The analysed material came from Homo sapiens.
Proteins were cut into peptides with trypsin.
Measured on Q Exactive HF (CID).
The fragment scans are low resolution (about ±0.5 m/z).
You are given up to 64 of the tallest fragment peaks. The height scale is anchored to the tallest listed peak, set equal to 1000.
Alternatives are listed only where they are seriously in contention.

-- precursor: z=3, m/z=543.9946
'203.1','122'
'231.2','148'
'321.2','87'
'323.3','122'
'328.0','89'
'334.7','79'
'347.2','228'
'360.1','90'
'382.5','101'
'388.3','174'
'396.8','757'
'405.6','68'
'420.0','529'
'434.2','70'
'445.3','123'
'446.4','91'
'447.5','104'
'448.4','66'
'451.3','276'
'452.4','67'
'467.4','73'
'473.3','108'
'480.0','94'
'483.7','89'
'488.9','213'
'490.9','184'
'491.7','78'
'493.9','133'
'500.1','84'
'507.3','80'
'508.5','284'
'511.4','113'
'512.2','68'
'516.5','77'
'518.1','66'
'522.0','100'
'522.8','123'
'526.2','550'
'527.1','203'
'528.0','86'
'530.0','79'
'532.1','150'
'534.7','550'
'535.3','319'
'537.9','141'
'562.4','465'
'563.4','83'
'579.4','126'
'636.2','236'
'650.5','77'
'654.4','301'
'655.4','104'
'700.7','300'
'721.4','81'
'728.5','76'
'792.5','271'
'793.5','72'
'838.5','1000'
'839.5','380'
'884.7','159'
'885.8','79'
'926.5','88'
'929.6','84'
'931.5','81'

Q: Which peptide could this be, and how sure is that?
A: VMEK(tmtpro)PSPLLVGR
Conf.: 0.98

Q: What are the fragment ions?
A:
| m/z | ion |
|---|---|
| 203.1 | a(2) |
| 231.2 | b(2) |
| 328.0 | y(6)++ |
| 360.1 | b(3) |
| 396.8 | b(4)++ |
| 420.0 | y(8)++ |
| 445.3 | b(5)++ |
| 467.4 | y(10)+++ |
| 480.0 | b(6)-H2O++ |
| 488.9 | b(6)++ |
| 636.2 | y(9)++ |
| 650.5 | b(9)++ |
| 654.4 | y(6) |
| 655.4 | y(6) 13C |
| 700.7 | y(10)++ |
| 728.5 | b(11)++ |
| 792.5 | b(4) |
| 793.5 | b(4) 13C |
| 838.5 | y(8) |
| 839.5 | y(8) 13C |

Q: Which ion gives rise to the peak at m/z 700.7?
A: m/z: 700.7 | Ion: y(10)++ | Description: the last 10 residues (EKPSPLLVGR), charge 2+